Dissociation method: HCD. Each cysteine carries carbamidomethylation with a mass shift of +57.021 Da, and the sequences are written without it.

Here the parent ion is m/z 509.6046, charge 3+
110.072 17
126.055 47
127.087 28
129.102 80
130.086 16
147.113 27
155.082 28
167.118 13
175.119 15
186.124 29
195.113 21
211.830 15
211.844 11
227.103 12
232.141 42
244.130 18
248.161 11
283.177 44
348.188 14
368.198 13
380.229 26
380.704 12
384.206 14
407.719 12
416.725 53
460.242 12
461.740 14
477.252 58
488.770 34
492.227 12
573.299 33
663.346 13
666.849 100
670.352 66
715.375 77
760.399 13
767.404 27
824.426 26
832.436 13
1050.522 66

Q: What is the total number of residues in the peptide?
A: 16 residues long.

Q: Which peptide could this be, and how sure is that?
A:
  PPPGKPQ[Deamidated]GPPPQGGSK (99%)

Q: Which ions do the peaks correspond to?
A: 147.11 is y1, 348.19 is y4, 573.30 is y6, 670.35 is y7, 767.40 is y8, 384.21 is y8++, 824.43 is y9, 1050.52 is y11, 666.85 is y14++, 715.38 is y15++, 477.25 is y15+++, 195.11 is b2, 760.40 is b8, 380.70 is b8++, 129.10 is y1-H2O, 130.09 is y1-NH3, 167.12 is a2, 127.09 is int. PG-CO, 155.08 is int. PG, 186.12 is int. GK, 227.10 is int. PQ[Deamidated], 283.18 is int. PGK, 380.23 is int. PPGK